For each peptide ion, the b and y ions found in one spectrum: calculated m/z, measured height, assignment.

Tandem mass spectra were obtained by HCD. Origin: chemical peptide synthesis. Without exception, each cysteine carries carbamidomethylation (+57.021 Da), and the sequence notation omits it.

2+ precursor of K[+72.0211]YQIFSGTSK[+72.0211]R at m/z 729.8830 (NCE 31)
pk 175.119 35 y1
pk 364.187 53 b2
pk 375.235 1 y2
pk 462.267 10 y3
pk 492.245 58 b3
pk 499.253 1 b8^2
pk 548.293 6 y9^2
pk 563.315 8 y4
pk 605.329 13 b4
pk 620.336 32 y5
pk 707.368 49 y6
pk 752.398 7 b5
pk 854.437 100 y7
pk 896.451 1 b7
pk 967.521 58 y8
pk 1095.579 55 y9
pk 1258.643 15 y10

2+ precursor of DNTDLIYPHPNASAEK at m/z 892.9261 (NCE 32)
pk 147.113 44 y1
pk 230.077 38 b2
pk 276.155 16 y2
pk 347.193 3 y3
pk 427.212 34 y8^2
pk 434.225 15 y4
pk 446.152 65 b4
pk 475.738 14 y9^2
pk 505.262 13 y5
pk 559.236 67 b5
pk 619.305 13 y6
pk 672.320 2 b6
pk 716.357 100 y7
pk 755.352 31 b14^2
pk 778.391 18 y14^2
pk 835.413 13 y15^2
pk 853.416 28 y8
pk 950.469 96 y9
pk 1113.532 96 y10
pk 1226.616 28 y11
pk 1339.700 6 y12
pk 1454.727 5 y13

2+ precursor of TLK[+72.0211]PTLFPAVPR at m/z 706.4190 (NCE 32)
pk 175.119 10 y1
pk 215.139 19 b2
pk 272.172 5 y2
pk 343.703 3 y6^2
pk 371.240 2 y3
pk 415.255 27 b3
pk 442.277 1 y4
pk 499.295 4 y9^2
pk 539.330 19 y5
pk 599.353 12 y10^2
pk 686.398 14 y6
pk 799.482 4 y7
pk 900.530 9 y8
pk 997.583 100 y9
pk 1197.699 4 y10

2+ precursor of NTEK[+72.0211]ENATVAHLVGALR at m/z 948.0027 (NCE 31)
pk 175.119 92 y1
pk 216.098 97 b2
pk 288.203 14 y2
pk 345.140 20 b3
pk 359.240 18 y3
pk 416.262 82 y4
pk 515.330 42 y5
pk 545.257 42 b4
pk 554.335 21 y11^2
pk 611.357 18 y12^2
pk 628.414 100 y6
pk 674.299 66 b5
pk 765.473 91 y7
pk 775.936 22 y14^2
pk 836.510 99 y8
pk 840.457 30 y15^2
pk 859.379 81 b7
pk 935.578 21 y9
pk 960.427 7 b8
pk 1036.626 52 y10
pk 1107.663 28 y11
pk 1130.532 26 b10
pk 1221.706 44 y12
pk 1267.591 21 b11
pk 1350.749 54 y13
pk 1380.675 6 b12
pk 1479.744 7 b13
pk 1550.865 11 y14

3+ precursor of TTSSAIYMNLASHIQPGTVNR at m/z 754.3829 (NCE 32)
pk 145.085 3 y2^2
pk 203.103 51 b2
pk 289.162 8 y2
pk 290.135 9 b3
pk 322.180 3 y6^2
pk 377.167 5 b4
pk 388.230 6 y3
pk 448.204 18 b5
pk 511.281 10 y9^2
pk 546.299 7 y5
pk 554.797 9 y10^2
pk 561.288 8 b6
pk 590.315 9 y11^2
pk 643.352 100 y6
pk 646.857 9 y12^2
pk 689.327 4 b13^2
pk 703.879 20 y13^2
pk 724.351 1 b7
pk 745.869 3 b14^2
pk 769.399 32 y14^2
pk 771.411 53 y7
pk 850.930 73 y15^2
pk 855.392 2 b8
pk 858.425 1 b16^2
pk 884.495 27 y8
pk 907.473 25 y16^2
pk 937.459 1 b18^2
pk 942.991 13 y17^2
pk 986.507 9 y18^2
pk 986.993 9 b19^2
pk 1021.554 26 y9
pk 1030.023 23 y19^2
pk 1080.547 6 y20^2
pk 1108.586 33 y10
pk 1179.623 30 y11
pk 1292.707 5 y12
pk 1377.647 1 b13
pk 1406.750 7 y13
pk 1537.790 3 y14
pk 1700.854 3 y15

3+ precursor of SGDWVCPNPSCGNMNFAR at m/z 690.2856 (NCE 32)
pk 145.061 19 b2
pk 175.119 30 y1
pk 246.156 30 y2
pk 260.088 55 b3
pk 393.224 21 y3
pk 446.167 67 b4
pk 485.205 6 y8^2
pk 507.267 22 y4
pk 528.721 4 y9^2
pk 545.235 43 b5
pk 577.247 72 y10^2
pk 634.269 14 y11^2
pk 638.308 30 y5
pk 682.795 26 y12^2
pk 705.266 27 b6
pk 752.351 19 y6
pk 762.811 26 y13^2
pk 802.319 3 b7
pk 809.372 64 y7
pk 916.362 18 b8
pk 969.403 88 y8
pk 1056.435 22 y9
pk 1100.447 2 b10
pk 1153.488 100 y10
pk 1267.531 6 y11
pk 1364.583 4 y12

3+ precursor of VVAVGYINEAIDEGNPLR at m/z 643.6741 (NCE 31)
pk 175.119 31 y1
pk 193.132 5 y3^2
pk 199.144 47 b2
pk 270.181 37 b3
pk 288.203 2 y2
pk 343.185 1 y6^2
pk 385.256 33 y3
pk 400.698 1 y7^2
pk 426.271 8 b5
pk 457.241 7 y8^2
pk 492.759 1 y9^2
pk 499.299 14 y4
pk 556.320 46 y5
pk 589.334 11 b6
pk 614.302 13 y11^2
pk 685.363 37 y6
pk 702.419 9 b7
pk 752.376 1 y13^2
pk 800.390 100 y7
pk 816.461 4 b8
pk 865.939 1 y16^2
pk 913.474 41 y8
pk 915.473 4 y17^2
pk 945.504 10 b9
pk 984.511 19 y9
pk 1016.541 5 b10
pk 1113.553 6 y10
pk 1129.625 1 b11
pk 1227.596 10 y11
pk 1244.652 1 b12
pk 1340.680 3 y12
pk 1544.759 1 b15
pk 1560.765 1 y14

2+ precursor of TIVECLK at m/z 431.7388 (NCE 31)
pk 147.113 28 y1
pk 215.139 1 b2
pk 260.197 14 y2
pk 275.139 1 y4^2
pk 314.207 23 b3
pk 420.228 27 y3
pk 443.250 12 b4
pk 549.270 100 y4
pk 603.281 6 b5
pk 716.365 1 b6